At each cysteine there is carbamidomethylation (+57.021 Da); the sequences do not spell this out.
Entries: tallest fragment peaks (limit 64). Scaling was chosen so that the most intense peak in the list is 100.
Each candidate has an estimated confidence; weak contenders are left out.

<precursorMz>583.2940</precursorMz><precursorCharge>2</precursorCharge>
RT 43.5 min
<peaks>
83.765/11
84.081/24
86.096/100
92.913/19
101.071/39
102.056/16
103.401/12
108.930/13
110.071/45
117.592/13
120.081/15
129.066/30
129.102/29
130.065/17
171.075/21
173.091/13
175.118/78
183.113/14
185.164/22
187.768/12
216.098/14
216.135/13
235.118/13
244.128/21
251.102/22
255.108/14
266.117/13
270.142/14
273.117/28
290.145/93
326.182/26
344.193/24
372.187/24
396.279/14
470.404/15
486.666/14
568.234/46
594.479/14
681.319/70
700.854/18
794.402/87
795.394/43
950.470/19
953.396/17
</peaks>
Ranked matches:
  GASGVLLYDDR 99%
Modifications: none; Calculated monoisotopic mass: 1164.5775 Da; Precursor mass error: -3.5 ppm; Share of listed intensity explained: 55%; Bonds covered: 8 of 10; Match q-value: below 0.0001; Protein match: Regulator of SigK (NITMOv2_2458, A0A0K2GD38); Location: 241-251; Taxon: Nitrospira moscoviensis; Stretches of unproven order: G1-A2, Y8-D9
Assignments:
86.10 L/I immonium
101.07 a2
129.07 b2
175.12 y1
216.10 b3
244.13 SGV internal
255.11 b4-H2O
273.12 b4
290.15 y2
344.19 a5
372.19 b5
568.23 y4
681.32 y5
794.40 y6

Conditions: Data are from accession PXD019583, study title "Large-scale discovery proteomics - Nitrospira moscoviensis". Organism(s): Nitrospira moscoviensis. Experimental condition: run type: fraction series; strain: M-1; genome: NZ_CP011801.1; material: cells; medium: NOB mineral salts medium with nitrite; setting: membrane bioreactor, steady state; extract: soluble protein fraction, high pH reversed-phase fractionated; fraction: high pH fraction 8. Cleaved with trypsin. The instrument used was Q Exactive.